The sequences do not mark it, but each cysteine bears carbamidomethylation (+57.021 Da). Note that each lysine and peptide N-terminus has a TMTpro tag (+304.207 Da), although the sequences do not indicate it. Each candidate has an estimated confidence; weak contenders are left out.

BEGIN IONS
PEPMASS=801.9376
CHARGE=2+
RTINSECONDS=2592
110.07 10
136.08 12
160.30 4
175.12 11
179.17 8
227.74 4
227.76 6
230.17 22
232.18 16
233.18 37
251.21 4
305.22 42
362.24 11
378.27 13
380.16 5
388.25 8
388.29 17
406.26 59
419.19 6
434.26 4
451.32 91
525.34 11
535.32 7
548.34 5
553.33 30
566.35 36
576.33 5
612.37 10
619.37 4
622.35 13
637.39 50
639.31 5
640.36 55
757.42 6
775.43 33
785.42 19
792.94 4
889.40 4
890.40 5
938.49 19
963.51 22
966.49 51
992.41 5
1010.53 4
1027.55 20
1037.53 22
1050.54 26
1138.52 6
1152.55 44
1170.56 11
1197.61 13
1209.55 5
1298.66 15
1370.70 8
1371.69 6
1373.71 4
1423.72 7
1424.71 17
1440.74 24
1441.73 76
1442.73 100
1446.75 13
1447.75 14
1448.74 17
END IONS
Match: TFSYYADK
ID confidence: 0.99
Precursor error: +1.2 ppm; Intensity explained: 53%; Bonds covered: 6 of 7; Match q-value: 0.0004; Source protein: Pleckstrin homology-like domain family B member 2 (PHLDB2, Q86SQ0); Position in protein: 1173-1180; Species: Homo sapiens
Annotated peaks: 451.32 (y1), 566.35 (y2), 637.39 (y3), 963.51 (y5), 1050.54 (y6), 1197.61 (y7), 406.26 (b1), 553.33 (b2), 640.36 (b3), 966.49 (b5), 1037.53 (b6), 1152.55 (b7), 548.34 (y2-H2O), 619.37 (y3-H2O), 535.32 (b2-H2O), 622.35 (b3-H2O), 785.42 (b4-H2O), 378.27 (a1), 525.34 (a2), 612.37 (a3), 938.49 (a5), 792.94 (parent-H2O²⁺), 136.08 (immonium Y), 305.22 (intact tag)

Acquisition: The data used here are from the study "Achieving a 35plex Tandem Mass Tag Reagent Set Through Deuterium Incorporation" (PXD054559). Sample species: Homo sapiens. Proteins were cut into peptides with trypsin. The peptide ions were fragmented by HCD.